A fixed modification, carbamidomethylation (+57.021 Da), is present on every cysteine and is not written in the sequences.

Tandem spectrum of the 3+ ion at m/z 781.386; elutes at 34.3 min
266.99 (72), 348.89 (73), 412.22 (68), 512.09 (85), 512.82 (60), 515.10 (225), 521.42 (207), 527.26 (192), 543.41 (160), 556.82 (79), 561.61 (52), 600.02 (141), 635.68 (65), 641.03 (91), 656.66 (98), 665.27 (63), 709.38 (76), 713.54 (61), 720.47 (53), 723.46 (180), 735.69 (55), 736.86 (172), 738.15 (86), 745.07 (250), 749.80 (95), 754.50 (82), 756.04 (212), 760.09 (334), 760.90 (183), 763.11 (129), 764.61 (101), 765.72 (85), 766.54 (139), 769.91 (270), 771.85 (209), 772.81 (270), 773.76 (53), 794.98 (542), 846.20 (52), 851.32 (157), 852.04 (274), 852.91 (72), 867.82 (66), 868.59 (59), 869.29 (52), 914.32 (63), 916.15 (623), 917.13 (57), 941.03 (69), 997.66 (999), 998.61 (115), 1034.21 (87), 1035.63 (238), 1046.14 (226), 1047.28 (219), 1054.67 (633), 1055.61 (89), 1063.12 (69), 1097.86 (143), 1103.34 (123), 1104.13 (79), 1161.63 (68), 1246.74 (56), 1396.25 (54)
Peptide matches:
#1 M(+15.99)SNYEINYIIRPNIEEEAK: 99%
Mods: oxidation on M1
Calculated monoisotopic mass: 2341.1260 Da
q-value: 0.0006
Precursor neutral mass: 2341.136 Da
Stretches of unproven order: M1-S2, R11-P12, N13-I14, A18-K19
Matched peaks:
* 543.41 = y9++
* 600.02 = y10++
* 656.66 = y11++
* 738.15 = y12++
* 794.98 = y13++
* 916.15 = y15++
* 997.66 = y16++
* 1054.67 = y17++
* 512.09 = b4
* 641.03 = b5
* 754.50 = b6
* 756.04 = b12++
* 869.29 = b14++
* 1063.12 = b17++
* 851.32 = b7-NH3 or y14++

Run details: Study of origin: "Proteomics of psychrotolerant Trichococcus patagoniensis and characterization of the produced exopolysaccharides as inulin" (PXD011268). Sample origin: Trichococcus patagoniensis. Digestion protease: trypsin. Setup: LTQ Orbitrap, CID. Fragment m/z values are accurate only to about 0.5.